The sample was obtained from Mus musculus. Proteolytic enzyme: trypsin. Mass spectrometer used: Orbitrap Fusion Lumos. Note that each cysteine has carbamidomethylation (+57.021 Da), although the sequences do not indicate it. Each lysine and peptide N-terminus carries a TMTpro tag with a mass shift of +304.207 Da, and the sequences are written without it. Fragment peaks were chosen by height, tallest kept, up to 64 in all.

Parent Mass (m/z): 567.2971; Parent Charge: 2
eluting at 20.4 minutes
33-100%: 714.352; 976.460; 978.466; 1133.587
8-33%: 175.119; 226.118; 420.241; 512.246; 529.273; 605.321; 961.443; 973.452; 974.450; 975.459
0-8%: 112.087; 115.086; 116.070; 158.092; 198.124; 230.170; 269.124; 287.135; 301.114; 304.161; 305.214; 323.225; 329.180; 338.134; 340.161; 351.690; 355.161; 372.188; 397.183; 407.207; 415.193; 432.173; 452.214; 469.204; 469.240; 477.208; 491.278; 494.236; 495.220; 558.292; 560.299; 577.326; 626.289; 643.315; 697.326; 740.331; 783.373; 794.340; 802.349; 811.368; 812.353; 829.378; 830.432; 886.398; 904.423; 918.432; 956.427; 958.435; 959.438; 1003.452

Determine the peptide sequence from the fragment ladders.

The precursor ion at m/z 567.2971 carries charge 2+, so its neutral mass is 1132.580 Da.

Beginning at water plus a proton (19.018), read the y ions from the C-terminus:
y1 175.119: +156.101 = R
y2 304.161: +129.042 = E
y4 529.273: +225.112 = a gap that fits P + Q (order open)
y5 643.315: +114.042 = N
y6 714.352: +71.037 = A
From the last y ion to the whole peptide (MH+): 419.23 = tentatively D, after taking off the terminal +304.21

b ladder (N-terminus first), start = proton (1.007):
b1 420.241: +419.234 = tentatively D, after taking off the terminal +304.21
b2 491.278: +71.037 = A
b3 605.321: +114.043 = N
b5 830.432: +225.111 = a gap that fits P + Q (order open)
MH+ minus water minus the last b ion: 285.14 = a gap that fits E + R, or V + W (order open)

Reading, N- to C-terminus: [419.234 Da]AN[225.111 Da]ER (unresolved stretches are given as masses).

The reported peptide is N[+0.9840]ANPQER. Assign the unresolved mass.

Gap 419.234 -> [+304.2071]-N[+0.9840] (419.234)
Gap 225.111 -> PQ (225.111)
The peptide's calculated mass is 1132.580 Da.

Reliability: very high, 99%
Annotated peaks: imm R-NH3 (112.09), y(1)-NH3 (158.09), y(1) (175.12), int(PQ-CO) (198.12), int(PQ) (226.12), y(2)-NH3 (287.14), y(2) (304.16), tag ion (305.21), int(NPQ) (340.16), int(PQE) (355.16), y(3)-NH3 (415.19), b(1) (420.24), int(NPQE) (469.20), b(2) (491.28), y(4)-NH3 (512.25), y(4) (529.27), parent-H2O++ (558.29), a(3) (577.33), b(3) (605.32), y(5)-NH3 (626.29), y(5) (643.32), y(6)-NH3 (697.33), y(6) (714.35), b(5) (830.43), parent (1133.59)